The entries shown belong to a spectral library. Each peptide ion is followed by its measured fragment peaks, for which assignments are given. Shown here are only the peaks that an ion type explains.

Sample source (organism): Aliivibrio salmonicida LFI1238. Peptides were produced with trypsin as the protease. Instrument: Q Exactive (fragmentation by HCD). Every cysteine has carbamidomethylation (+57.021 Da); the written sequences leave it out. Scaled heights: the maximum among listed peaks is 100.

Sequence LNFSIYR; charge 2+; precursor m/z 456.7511
86.097 100 L/I immonium
87.056 2 N immonium
120.081 16 F immonium
136.076 3 Y immonium
158.092 1 y1-NH3
173.129 1 internal SI-CO
175.119 9 y1
183.113 13 internal SI-H2O
200.139 12 a2
201.123 1 internal SI
211.108 10 b2-NH3
228.134 16 b2
235.108 1 internal FS
321.155 4 y2-NH3
338.182 5 y2
451.266 6 y3
538.298 8 y4
685.366 8 y5
782.380 1 y6-NH3
799.411 2 y6
Estimated confidence: 99%

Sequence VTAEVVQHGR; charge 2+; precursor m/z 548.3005
84.045 3 E-H2O immonium
101.071 12 Q immonium
102.055 10 E immonium
110.072 33 H immonium
112.087 5 R-NH3 immonium
145.097 30 internal TA-CO
155.081 13 internal TA-H2O
173.092 52 internal TA
173.128 100 a2
175.119 20 y1
183.113 95 b2-H2O
201.087 44 internal AE
201.123 69 b2
229.118 4 internal EV
232.140 18 y2
254.150 60 b3-H2O
284.124 9 internal TAE-H2O
298.667 16 y5^2+
300.155 19 internal AEV
302.135 32 internal TAE
348.201 13 y6^2+
352.173 4 y3-NH3
369.200 43 y3
373.208 13 a4
401.203 37 b4
403.716 15 y7-H2O^2+
412.722 18 y7^2+
448.241 30 y8^2+
479.248 3 y4-H2O
497.257 49 y4
498.764 31 y9^2+
596.326 77 y5
695.395 51 y6
824.435 35 y7
895.473 50 y8
Estimated confidence: 99%

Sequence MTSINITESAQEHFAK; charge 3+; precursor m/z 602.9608
129.102 37 y1-H2O
130.086 19 y1-NH3
147.113 27 y1
159.076 10 internal SA
171.076 13 internal TS-H2O
183.113 20 y3^2+
187.144 10 internal IT-CO
189.087 15 internal TS
200.139 90 y2-H2O
201.123 49 y2-NH3
203.103 14 internal TE-CO
205.100 80 a2
215.085 27 b2-H2O
215.139 13 internal IT
218.150 26 y2
228.134 67 internal IN
231.098 17 internal TE
233.095 46 b2
267.109 9 internal EH
285.134 17 internal HF
297.156 8 internal SIN-H2O
302.117 42 b3-H2O
311.171 12 internal NIT-H2O
315.166 68 internal SIN
329.182 11 internal NIT
365.218 29 y3
380.192 9 y6^2+
416.214 20 internal TSIN
459.229 8 y8^2+
502.277 37 y4
547.254 9 b5
574.273 18 y10^2+
631.319 26 y5
687.834 9 y12^2+
742.354 11 y6-NH3
759.378 20 y6
830.415 28 y7
917.447 62 y8
1028.479 12 y9-H2O
1046.490 43 y9
1129.527 10 y10-H2O
1147.538 100 y10
1260.622 17 y11
1374.666 13 y12
Estimated confidence: 99%

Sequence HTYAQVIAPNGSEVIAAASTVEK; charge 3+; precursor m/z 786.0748
239.114 18 b2
258.145 23 y2-H2O
269.124 30 internal PNG
276.156 19 y2
476.272 18 y4
485.199 26 internal PNGSE
563.304 29 y5
601.272 47 b5
634.340 35 y6
682.329 16 b6-H2O
700.340 70 b6
705.377 54 y7
776.411 76 y8
813.424 59 b7
884.462 100 b8
889.498 61 y9
988.568 26 y10
1375.705 16 y14
Estimated confidence: 99%

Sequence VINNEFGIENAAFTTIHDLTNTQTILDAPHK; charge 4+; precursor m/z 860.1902
243.134 9 internal IE
244.093 33 internal NE
253.092 10 internal HD
266.161 22 y2-H2O
284.172 39 y2
297.119 15 internal ENA-H2O
300.155 9 internal GIE
315.130 11 internal ENA
327.203 22 b3
358.136 57 internal NNE
363.214 19 y3-H2O
381.224 100 y3
391.161 14 internal NEF
424.219 9 b4-NH3
441.246 13 b4
447.224 10 internal EFGI
452.262 87 y4
471.220 10 internal INNE
505.204 10 internal NNEF
553.263 18 b5-NH3
567.289 57 y5
570.289 35 b5
662.363 8 y6-H2O
680.372 99 y6
700.330 9 b6-NH3
717.360 10 b6
757.352 15 b7-NH3
793.457 54 y7
852.438 21 y15^2+
870.435 10 b8-NH3
887.454 8 b8
894.504 85 y8
1001.519 10 y18-NH3^2+
1005.539 12 y9-NH3
1010.031 13 y18^2+
1022.567 13 y9
1083.566 18 y19^2+
1119.081 21 y20^2+
1154.605 13 y21^2+
1211.620 12 y22^2+
1237.655 11 y11
1267.135 8 y23-H2O^2+
1267.638 15 y23-NH3^2+
1276.145 16 y23^2+
1338.703 17 y12
1451.785 10 y13
1566.813 16 y14
1703.873 16 y15
Estimated confidence: 99%